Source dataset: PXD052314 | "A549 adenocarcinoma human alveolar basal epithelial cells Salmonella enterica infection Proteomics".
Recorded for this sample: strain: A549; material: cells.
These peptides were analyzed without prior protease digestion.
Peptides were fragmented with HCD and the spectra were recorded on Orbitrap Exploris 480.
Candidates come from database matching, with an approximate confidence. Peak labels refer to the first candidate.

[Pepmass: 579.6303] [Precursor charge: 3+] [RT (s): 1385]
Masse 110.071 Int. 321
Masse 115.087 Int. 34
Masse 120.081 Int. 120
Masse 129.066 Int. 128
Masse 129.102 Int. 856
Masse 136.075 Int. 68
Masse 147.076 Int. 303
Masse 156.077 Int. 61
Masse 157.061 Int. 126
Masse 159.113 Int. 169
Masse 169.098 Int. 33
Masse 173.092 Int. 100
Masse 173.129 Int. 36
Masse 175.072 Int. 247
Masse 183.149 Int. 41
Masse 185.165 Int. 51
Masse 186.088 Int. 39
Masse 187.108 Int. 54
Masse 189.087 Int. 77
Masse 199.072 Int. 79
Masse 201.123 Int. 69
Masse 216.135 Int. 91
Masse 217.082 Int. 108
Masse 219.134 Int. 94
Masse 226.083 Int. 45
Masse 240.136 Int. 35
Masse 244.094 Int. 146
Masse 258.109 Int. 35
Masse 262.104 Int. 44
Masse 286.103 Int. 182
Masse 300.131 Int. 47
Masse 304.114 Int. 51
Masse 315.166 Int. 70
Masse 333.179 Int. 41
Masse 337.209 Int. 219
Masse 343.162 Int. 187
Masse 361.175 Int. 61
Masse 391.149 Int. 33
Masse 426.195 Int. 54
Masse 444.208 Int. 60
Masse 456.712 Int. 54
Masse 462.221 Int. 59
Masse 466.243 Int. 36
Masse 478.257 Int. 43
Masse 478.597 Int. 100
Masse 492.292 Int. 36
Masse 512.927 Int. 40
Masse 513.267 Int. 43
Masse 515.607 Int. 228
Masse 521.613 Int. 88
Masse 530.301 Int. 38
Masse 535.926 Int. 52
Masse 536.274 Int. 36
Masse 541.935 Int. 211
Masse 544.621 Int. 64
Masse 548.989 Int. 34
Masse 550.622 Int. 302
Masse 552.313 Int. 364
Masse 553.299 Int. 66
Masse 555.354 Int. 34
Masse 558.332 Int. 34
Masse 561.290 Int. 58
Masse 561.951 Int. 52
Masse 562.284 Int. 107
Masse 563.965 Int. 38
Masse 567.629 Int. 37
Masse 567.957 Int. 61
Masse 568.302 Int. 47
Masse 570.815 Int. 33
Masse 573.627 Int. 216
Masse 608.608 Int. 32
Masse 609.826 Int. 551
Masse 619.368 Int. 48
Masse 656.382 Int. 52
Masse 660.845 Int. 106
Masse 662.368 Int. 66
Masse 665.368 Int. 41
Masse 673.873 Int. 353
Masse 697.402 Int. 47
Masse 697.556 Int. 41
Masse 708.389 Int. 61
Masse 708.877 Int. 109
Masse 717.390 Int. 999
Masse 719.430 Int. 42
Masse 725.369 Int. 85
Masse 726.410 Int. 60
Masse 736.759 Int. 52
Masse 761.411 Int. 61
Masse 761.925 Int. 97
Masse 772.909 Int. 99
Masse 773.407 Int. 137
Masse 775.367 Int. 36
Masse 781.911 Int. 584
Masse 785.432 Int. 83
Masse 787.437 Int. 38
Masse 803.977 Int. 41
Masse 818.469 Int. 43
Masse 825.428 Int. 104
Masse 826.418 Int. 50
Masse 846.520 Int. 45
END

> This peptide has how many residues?
It contains 15 residues.

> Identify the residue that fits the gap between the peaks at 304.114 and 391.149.
Gap 87.035: serine (S), residue mass 87.032.

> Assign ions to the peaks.
y5^2 (337.209), y9^2 (552.313), y10^2 (609.826), y11^2 (673.873), y12^2 (717.390), y12^3 (478.597), y13^2 (781.911), y13^3 (521.613), y14^2 (825.428), y14^3 (550.622), b2 (175.072), b3 (304.114), b4 (391.149), y5-17 (656.382), y6-17 (785.432), y12-18^2 (708.389), y12-17^2 (708.877), y13-18^2 (772.909), b2-18 (157.061), b3-18 (286.103), a2 (147.076), precursor-18^3 (573.627), int. SL-28 (173.129), int. TS (189.087), int. SE-18 (199.072), int. SL (201.123), int. SK (216.135), int. SE (217.082), y13-18^2+i (773.407)

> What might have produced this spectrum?
SSESKDTSLETRRQL
Reliability: 99%